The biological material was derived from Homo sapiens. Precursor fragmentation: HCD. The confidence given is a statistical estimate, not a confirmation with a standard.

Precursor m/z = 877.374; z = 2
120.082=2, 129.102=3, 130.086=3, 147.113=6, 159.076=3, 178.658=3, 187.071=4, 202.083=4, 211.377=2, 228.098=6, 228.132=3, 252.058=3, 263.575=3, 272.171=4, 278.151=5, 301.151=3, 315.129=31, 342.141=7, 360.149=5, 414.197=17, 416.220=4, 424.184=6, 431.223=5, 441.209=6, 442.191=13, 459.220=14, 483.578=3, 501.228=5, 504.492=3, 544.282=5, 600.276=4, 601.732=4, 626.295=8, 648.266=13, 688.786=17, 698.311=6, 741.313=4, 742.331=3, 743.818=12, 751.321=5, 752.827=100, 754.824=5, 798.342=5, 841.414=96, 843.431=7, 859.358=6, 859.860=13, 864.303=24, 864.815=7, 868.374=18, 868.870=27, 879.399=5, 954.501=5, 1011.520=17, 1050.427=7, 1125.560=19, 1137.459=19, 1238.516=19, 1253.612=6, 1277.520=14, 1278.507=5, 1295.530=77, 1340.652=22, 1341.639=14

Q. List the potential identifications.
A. GTSNVGTSGDHDNSFMK (prob. 99%)

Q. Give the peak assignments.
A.
immonium F	120.082
y1-H2O	129.102
y1-NH3	130.086
y1	147.113
b2	159.076
b3-H2O	228.098
y2	278.151
internal-SNV	301.151
b4-H2O	342.141
b4	360.149
a5	431.223
b5-H2O	441.209
b5-NH3	442.191
b5	459.220
y5	626.295
y12++	648.266
y13-H2O++	688.786
y6	741.313
y14++	754.824
y15++	798.342
parent-H2O++	868.374
parent-NH3++	868.870
y9	1050.427
y10	1137.459
y11	1238.516
y12-H2O	1277.520
y12-NH3	1278.507
y12	1295.530

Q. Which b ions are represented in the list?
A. b2, b4 and b5.

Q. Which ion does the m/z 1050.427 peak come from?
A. The ion at m/z 1050.427 is y9, corresponding to the last 9 residues (GDHDNSFMK), charge 1+.

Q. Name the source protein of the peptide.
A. POTE ankyrin domain family member B3 (POTEB3, A0JP26), residues 76 to 92 (shared; other genes: 1).

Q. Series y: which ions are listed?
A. y1, y2, y5, y6, y9, y10, y11, y12, y14 and y15.